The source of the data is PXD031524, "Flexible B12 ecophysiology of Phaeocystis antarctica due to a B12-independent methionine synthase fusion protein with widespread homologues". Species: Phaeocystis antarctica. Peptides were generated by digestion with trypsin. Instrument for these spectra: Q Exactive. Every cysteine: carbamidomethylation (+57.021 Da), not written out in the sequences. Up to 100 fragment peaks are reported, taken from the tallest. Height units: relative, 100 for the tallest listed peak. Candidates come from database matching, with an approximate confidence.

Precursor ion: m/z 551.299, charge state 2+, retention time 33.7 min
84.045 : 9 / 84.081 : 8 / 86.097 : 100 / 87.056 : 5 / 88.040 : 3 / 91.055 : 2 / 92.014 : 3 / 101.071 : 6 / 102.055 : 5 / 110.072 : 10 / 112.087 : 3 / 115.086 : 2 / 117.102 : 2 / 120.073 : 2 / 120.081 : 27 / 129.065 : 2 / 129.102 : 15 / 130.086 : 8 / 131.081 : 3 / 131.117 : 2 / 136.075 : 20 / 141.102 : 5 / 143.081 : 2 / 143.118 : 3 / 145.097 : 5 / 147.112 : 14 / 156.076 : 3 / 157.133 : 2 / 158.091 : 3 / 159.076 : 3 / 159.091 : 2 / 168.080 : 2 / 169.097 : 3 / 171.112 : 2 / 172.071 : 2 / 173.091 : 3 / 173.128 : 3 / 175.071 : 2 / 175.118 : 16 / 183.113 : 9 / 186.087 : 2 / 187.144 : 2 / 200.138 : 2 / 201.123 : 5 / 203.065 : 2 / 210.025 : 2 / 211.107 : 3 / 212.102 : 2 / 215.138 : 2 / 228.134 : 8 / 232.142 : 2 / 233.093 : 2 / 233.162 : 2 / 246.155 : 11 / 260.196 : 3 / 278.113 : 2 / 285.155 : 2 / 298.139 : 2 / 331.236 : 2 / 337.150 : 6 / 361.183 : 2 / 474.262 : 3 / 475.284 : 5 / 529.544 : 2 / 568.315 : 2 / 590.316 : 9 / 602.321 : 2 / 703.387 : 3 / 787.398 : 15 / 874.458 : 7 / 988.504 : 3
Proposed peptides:
1. LNGNLDSGALK: high
PTMs: none
Molecular formula: C46H80N14O17
Theoretical neutral mass: 1100.5826 Da
Bonds covered: 9 of 10
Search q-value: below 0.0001
Taxon: Phaeocystis antarctica
Observed mass: 1100.583 Da
Order not fixed by the main ion series: S7-G8
Peak labels: 147.112 -> y1 | 260.196 -> y2 | 331.236 -> y3 | 475.284 -> y5 | 590.316 -> y6 | 703.387 -> y7 | 874.458 -> y9 | 988.504 -> y10 | 228.134 -> b2 | 285.155 -> b3 | 129.102 -> y1-H2O | 130.086 -> y1-NH3 | 211.107 -> b2-NH3 | 200.138 -> a2 | 84.081 -> immonium K-NH3 | 86.097 -> immonium L/I | 87.056 -> immonium N | 88.040 -> immonium D